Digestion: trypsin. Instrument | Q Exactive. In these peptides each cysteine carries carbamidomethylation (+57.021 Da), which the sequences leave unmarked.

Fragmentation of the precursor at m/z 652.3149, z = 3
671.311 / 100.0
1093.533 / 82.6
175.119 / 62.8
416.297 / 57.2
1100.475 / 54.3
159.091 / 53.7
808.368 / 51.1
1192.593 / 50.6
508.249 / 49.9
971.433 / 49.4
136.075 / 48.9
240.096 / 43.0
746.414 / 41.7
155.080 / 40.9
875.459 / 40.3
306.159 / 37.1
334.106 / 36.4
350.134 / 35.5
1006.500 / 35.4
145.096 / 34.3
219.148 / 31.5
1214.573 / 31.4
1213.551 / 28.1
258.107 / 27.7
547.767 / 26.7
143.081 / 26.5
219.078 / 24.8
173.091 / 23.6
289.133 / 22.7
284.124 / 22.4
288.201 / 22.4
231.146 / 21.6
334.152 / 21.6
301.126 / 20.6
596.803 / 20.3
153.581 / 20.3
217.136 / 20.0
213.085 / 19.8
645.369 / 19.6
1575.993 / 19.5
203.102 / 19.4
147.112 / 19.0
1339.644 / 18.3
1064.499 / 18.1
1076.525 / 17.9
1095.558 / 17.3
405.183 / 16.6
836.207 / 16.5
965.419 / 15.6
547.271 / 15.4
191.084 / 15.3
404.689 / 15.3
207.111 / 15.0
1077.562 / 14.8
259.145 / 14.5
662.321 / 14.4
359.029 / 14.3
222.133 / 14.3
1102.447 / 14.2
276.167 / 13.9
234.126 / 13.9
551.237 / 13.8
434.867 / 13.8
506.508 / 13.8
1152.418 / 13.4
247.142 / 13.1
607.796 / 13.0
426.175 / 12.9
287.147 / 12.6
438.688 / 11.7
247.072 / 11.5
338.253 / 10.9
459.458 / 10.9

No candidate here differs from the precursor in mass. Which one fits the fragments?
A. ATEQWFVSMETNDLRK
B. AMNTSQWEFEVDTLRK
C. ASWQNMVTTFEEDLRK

The answer is ATEQWFVSMETNDLRK, option A.

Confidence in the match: 0.99
Fragment ions: a2 145.096, y1 147.112, b2-H2O 155.080, Imm-W 159.091, b2 173.091, b3-H2O 284.124, y3 416.297, y9²⁺ 547.271, y10²⁺ 596.803, y5 645.369, y6 746.414, y7 875.459, y8 1006.500, y9-NH3 1076.525, y9 1093.533, y10 1192.593, y11 1339.644
Another precursor seems to contribute: KFSDMMIEYHYGFER, charge 3, m/z 651.62; its peaks: y1 175.119, y4 508.249, y5 671.311, y6 808.368, y7 971.433, y8 1100.475